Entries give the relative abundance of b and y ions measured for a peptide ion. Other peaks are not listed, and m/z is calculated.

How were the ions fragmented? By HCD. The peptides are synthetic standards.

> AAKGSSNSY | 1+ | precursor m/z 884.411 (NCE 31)
[271.176, 9] <b3+>, [328.198, 39] <b4+>, [415.230, 45] <b5+>, [502.262, 21] <b6+>, [614.242, 12] <y6+>
[616.305, 24] <b7+>, [703.337, 23] <b8+>, [742.337, 100] <y7+>, [813.374, 18] <y8+>

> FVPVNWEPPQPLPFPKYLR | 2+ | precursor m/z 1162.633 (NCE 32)
[175.119, 5] <y1+>, [247.144, 4] <b2+>, [288.203, 1] <y2+>, [344.197, 3] <b3+>, [451.266, 2] <y3+>
[557.308, 1] <b5+>, [565.840, 1] <y9++>, [629.869, 1] <y10++>, [676.414, 9] <y5+>, [678.395, 4] <y11++>
[726.922, 57] <y12++>, [743.388, 3] <b6+>, [823.482, 1] <y6+>, [872.430, 1] <b7+>, [920.535, 21] <y7+>
[941.504, 1] <y15++>, [1033.619, 2] <y8+>, [1039.565, 8] <y17++>, [1089.099, 2] <y18++>, [1130.672, 27] <y9+>
[1258.731, 4] <y10+>, [1355.783, 16] <y11+>, [1452.836, 100] <y12+>, [1581.879, 12] <y13+>, [1767.958, 4] <y14+>
[1882.001, 3] <y15+>

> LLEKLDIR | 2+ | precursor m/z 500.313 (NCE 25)
[175.119, 4] <y1+>, [227.175, 19] <b2+>, [288.203, 100] <y2+>, [322.708, 2] <y5++>, [356.218, 5] <b3+>
[387.229, 13] <y6++>, [403.230, 5] <y3+>, [443.771, 18] <y7++>, [484.313, 2] <b4+>, [516.314, 12] <y4+>
[597.397, 3] <b5+>, [644.409, 14] <y5+>, [712.424, 60] <b6+>, [773.452, 36] <y6+>, [886.536, 3] <y7+>

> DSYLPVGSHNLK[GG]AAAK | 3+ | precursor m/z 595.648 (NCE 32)
[147.113, 5] <y1+>, [203.066, 5] <b2+>, [218.150, 6] <y2+>, [289.187, 4] <y3+>, [360.224, 5] <y4+>
[366.130, 13] <b3+>, [479.214, 2] <b4+>, [483.778, 4] <y8++>, [527.294, 3] <y9++>, [555.804, 17] <y10++>
[592.291, 2] <b11++>, [602.362, 4] <y5+>, [605.339, 11] <y11++>, [653.865, 100] <y12++>, [710.407, 16] <y13++>
[715.446, 3] <y6+>, [791.939, 3] <y14++>, [829.489, 6] <y7+>, [966.548, 4] <y8+>, [1053.580, 2] <y9+>
[1110.601, 9] <y10+>, [1209.670, 2] <y11+>, [1306.723, 1] <y12+>

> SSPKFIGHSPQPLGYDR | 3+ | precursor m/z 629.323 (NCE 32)
[175.071, 6] <b2+>, [175.119, 13] <y1+>, [360.687, 13] <y6++>, [427.730, 8] <b8++>, [471.246, 9] <b9++>
[473.243, 20] <y8++>, [510.231, 15] <y4+>, [516.759, 6] <y9++>, [519.772, 2] <b10++>, [547.287, 4] <b5+>
[583.801, 5] <b11++>, [585.289, 3] <y10++>, [613.799, 4] <y11++>, [623.315, 20] <y5+>, [660.372, 3] <b6+>
[670.341, 5] <y12++>, [717.393, 4] <b7+>, [720.367, 100] <y6+>, [743.875, 16] <y13++>, [798.912, 3] <b15++>
[807.923, 9] <y14++>, [848.426, 8] <y7+>, [854.452, 5] <b8+>, [856.449, 8] <y15++>, [941.484, 12] <b9+>
[945.479, 37] <y8+>, [1032.511, 12] <y9+>, [1166.595, 2] <b11+>, [1226.591, 2] <y11+>

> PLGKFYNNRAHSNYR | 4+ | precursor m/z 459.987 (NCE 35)
[175.119, 26] <y1+>, [211.144, 6] <b2+>, [268.166, 2] <b3+>, [272.168, 5] <b5++>, [338.182, 6] <y2+>
[374.180, 1] <y6++>, [432.206, 2] <y10+++>, [452.225, 10] <y3+>, [481.229, 4] <y11+++>, [509.252, 10] <y8++>
[523.927, 9] <y12+++>, [539.257, 13] <y4+>, [542.934, 18] <y13+++>, [545.793, 8] <b9++>, [566.274, 32] <y9++>
[580.629, 12] <y14+++>, [581.312, 16] <b10++>, [647.805, 60] <y10++>, [676.316, 5] <y5+>, [721.340, 100] <y11++>
[747.353, 4] <y6+>, [785.387, 7] <y12++>, [813.898, 18] <y13++>

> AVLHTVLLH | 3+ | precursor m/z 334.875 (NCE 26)
[156.077, 100] <y1+>, [171.113, 17] <b2+>, [269.161, 20] <y2+>, [311.190, 1] <b6++>, [360.214, 85] <y6++>
[382.245, 14] <y3+>, [416.756, 57] <y7++>, [421.256, 1] <b4+>, [466.290, 19] <y8++>, [481.313, 12] <y4+>
[582.361, 57] <y5+>, [719.420, 13] <y6+>

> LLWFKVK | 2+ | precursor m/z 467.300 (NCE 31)
[147.113, 11] <y1+>, [227.175, 26] <b2+>, [246.181, 14] <y2+>, [354.216, 13] <y5++>, [374.276, 26] <y3+>
[410.758, 8] <y6++>, [413.255, 3] <b3+>, [521.345, 38] <y4+>, [707.424, 100] <y5+>, [787.487, 2] <b6+>
[820.508, 21] <y6+>

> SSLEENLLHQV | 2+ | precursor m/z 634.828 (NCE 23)
[118.086, 1] <y1+>, [175.071, 22] <b2+>, [246.145, 16] <y2+>, [288.155, 19] <b3+>, [383.204, 82] <y3+>
[417.198, 33] <b4+>, [491.254, 5] <y8++>, [496.288, 56] <y4+>, [512.259, 4] <b9++>, [546.241, 16] <b5+>
[547.796, 70] <y9++>, [576.288, 18] <b10++>, [591.312, 7] <y10++>, [609.372, 29] <y5+>, [660.284, 10] <b6+>
[723.415, 56] <y6+>, [773.368, 23] <b7+>, [852.457, 93] <y7+>, [886.452, 13] <b8+>, [981.500, 100] <y8+>
[1023.511, 14] <b9+>, [1094.584, 27] <y9+>, [1151.569, 3] <b10+>

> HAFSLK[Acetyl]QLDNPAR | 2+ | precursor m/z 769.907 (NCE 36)
[175.119, 18] <y1+>, [209.103, 100] <b2+>, [343.209, 17] <y3+>, [356.172, 12] <b3+>, [443.204, 3] <b4+>
[457.252, 65] <y4+>, [556.288, 2] <b5+>, [572.279, 9] <y5+>, [685.363, 10] <y6+>, [726.393, 4] <b6+>
[813.421, 23] <y7+>, [983.527, 28] <y8+>, [1096.611, 14] <y9+>, [1183.643, 47] <y10+>, [1330.711, 70] <y11+>
[1401.749, 37] <y12+>

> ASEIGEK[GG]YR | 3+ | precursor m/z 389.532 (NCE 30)
[159.076, 22] <b2+>, [175.119, 16] <y1+>, [288.119, 6] <b3+>, [290.664, 2] <y3++>, [338.182, 34] <y2+>
[355.185, 16] <y4++>, [383.696, 10] <y5++>, [440.238, 14] <y6++>, [580.320, 30] <y3+>, [709.363, 36] <y4+>
[766.384, 100] <y5+>, [879.468, 20] <y6+>

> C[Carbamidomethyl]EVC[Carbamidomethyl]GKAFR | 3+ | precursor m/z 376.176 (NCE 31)
[175.119, 18] <y1+>, [261.163, 3] <y4++>, [289.674, 11] <y5++>, [290.081, 9] <b2+>, [322.187, 16] <y2+>
[369.689, 100] <y6++>, [389.149, 4] <b3+>, [393.224, 59] <y3+>, [419.224, 31] <y7++>, [483.745, 6] <y8++>
[521.319, 13] <y4+>, [578.341, 59] <y5+>, [738.372, 42] <y6+>